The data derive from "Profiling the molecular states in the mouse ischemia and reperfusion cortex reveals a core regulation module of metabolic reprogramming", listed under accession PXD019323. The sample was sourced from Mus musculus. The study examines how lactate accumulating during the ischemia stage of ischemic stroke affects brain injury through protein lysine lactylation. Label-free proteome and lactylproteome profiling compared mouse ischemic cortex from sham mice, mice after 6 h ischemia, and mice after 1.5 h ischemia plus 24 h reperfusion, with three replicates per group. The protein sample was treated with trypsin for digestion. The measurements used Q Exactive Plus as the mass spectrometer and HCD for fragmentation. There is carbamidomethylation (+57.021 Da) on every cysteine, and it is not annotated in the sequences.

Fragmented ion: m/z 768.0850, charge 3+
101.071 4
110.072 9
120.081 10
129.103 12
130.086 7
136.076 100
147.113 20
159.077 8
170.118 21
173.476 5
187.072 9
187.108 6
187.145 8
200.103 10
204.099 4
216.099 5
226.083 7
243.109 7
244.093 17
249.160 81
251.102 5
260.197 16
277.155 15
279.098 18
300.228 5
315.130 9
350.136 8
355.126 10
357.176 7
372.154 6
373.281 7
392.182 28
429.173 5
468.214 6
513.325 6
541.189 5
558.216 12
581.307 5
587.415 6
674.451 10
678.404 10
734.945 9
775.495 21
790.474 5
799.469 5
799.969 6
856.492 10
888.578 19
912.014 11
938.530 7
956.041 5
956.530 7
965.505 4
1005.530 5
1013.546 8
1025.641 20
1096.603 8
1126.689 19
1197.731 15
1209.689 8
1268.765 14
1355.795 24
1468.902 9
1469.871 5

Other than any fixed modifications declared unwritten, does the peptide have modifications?
Yep: hydroxyisobutyrylation on K17.

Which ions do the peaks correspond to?
147.113: y1 +K
260.197: y2 +L
373.281: y3 +L
187.145: y3^2+
587.415: y4 +K[hydroxyisobutyryl]
674.451: y5 +S
775.495: y6 +T
888.578: y7 +L
1025.641: y8 +H
513.325: y8^2+
1126.689: y9 +T
1197.731: y10 +A
1268.765: y11 +A
1355.795: y12 +S
678.404: y12^2+
1468.902: y13 +L
734.945: y13^2+
799.469: y14^2+ +E
856.492: y15^2+ +N
956.041: y17^2+ +AQ
1013.546: y18^2+ +D
277.155: b2 +IY
392.182: b3 +D
965.505: b17^2+
129.103: y1-H2O
130.086: y1-NH3
790.474: y14-H2O^2+
912.014: y16-NH3^2+
249.160: a2
159.077: int SA
187.072: int DA
200.103: int AQ
216.099: int NE-CO
226.083: int NE-H2O
243.109: int QN
244.093: int NE
251.102: int YD-CO
279.098: int YD
315.130: int DAQ
350.136: int YDA
357.176: int NEL
372.154: int QNE
429.173: int DAQN
101.071: immonium Q
110.072: immonium H
136.076: immonium Y
799.969: y14^2+ 13C

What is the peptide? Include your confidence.
IYDAQNELSAATHLTSK[hydroxyisobutyryl]LLK (prob. 0.90)